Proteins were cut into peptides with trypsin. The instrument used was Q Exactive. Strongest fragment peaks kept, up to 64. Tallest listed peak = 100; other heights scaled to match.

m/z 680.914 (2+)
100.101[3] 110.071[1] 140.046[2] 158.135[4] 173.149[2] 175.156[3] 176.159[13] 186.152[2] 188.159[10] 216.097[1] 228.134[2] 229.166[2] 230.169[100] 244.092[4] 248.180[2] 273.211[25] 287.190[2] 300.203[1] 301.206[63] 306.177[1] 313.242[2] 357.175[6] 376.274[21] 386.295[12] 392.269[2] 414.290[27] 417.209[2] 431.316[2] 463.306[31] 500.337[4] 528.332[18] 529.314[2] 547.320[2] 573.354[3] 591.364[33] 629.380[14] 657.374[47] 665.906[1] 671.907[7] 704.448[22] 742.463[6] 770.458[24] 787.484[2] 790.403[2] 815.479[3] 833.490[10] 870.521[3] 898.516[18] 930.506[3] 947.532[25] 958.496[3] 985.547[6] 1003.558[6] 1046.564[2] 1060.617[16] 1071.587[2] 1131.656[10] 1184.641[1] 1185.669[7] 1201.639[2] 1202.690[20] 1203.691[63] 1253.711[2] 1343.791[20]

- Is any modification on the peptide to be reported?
  Yes. The peptide carries the following: a TMT 6/10/11-plex tag on the N-terminus and a TMT 6/10/11-plex tag on K8.

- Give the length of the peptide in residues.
  A total of 8 residues.

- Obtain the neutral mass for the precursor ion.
  Using (m/z − 1.00728) × 2, the mass is 1359.813 Da.

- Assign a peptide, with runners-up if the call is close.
  [TMT6plex]-AINEIQSK[TMT6plex]
Confidence in the match: almost certain

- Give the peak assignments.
  internal-QS: 216.097
internal-IN: 228.134
intact tag: 230.169
internal-NE: 244.092
a1: 273.211
b1: 301.206
internal-INE: 357.175
y1: 376.274
a2: 386.295
b2: 414.290
y2: 463.306
a3: 500.337
b3: 528.332
y3-H2O: 573.354
y3: 591.364
a4: 629.380
b4: 657.374
precursor-H2O++: 671.907
y4: 704.448
a5: 742.463
b5: 770.458
y5-H2O: 815.479
y5: 833.490
a6: 870.521
b6: 898.516
y6-NH3: 930.506
y6: 947.532
b7: 985.547
y7: 1060.617

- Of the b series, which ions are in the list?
  b1, b2, b3, b4, b5, b6 and b7.

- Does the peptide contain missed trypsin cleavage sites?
  The peptide contains none.